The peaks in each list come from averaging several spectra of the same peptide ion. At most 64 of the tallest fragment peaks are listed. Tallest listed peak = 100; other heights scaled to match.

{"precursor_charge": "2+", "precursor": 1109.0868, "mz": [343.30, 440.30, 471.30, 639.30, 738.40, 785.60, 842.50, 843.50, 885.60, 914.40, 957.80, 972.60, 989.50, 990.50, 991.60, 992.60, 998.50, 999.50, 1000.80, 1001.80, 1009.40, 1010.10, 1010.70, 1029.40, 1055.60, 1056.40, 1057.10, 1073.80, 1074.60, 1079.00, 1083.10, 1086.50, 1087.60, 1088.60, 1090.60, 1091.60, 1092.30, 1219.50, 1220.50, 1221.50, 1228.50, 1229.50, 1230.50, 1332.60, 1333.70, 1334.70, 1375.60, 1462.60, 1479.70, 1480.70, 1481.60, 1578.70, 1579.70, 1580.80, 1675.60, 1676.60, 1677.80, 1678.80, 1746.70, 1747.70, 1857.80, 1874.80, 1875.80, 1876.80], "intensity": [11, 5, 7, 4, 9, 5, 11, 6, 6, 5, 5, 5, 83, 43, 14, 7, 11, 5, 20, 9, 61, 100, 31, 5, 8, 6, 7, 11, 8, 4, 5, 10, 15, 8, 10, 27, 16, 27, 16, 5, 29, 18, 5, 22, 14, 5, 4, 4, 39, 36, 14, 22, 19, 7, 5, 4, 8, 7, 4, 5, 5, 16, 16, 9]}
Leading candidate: AKPNEVVFLDDFGSNLKPAR, 99%
Mods: none | Theoretical neutral mass: 2216.1590 Da | Share of listed intensity explained: 60% | Cleavages seen: 11 of 19
Fragment ions: 343.30 -> y3, 471.30 -> y4, 639.30 -> b6, 738.40 -> b7, 842.50 -> y8, 843.50 -> y8 iso1, 989.50 -> y9, 990.50 -> y9 iso1, 998.50 -> b9, 999.50 -> b9 iso1, 1009.40 -> y18++, 1073.80 -> y19++, 1086.50 -> y10-H2O, 1219.50 -> y11, 1220.50 -> y11 iso1, 1228.50 -> b11, 1229.50 -> b11 iso1, 1332.60 -> y12, 1333.70 -> y12 iso1, 1375.60 -> b12, 1462.60 -> y13-NH3, 1479.70 -> y13, 1480.70 -> y13 iso1, 1578.70 -> y14, 1579.70 -> y14 iso1, 1677.80 -> y15, 1678.80 -> y15 iso1, 1746.70 -> b16, 1747.70 -> b16 iso1, 1857.80 -> b17-NH3, 1874.80 -> b17, 1875.80 -> b17 iso1

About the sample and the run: The sample comes from Rattus norvegicus. Fragmentation: CID. Fragment tolerance: 0.5 m/z.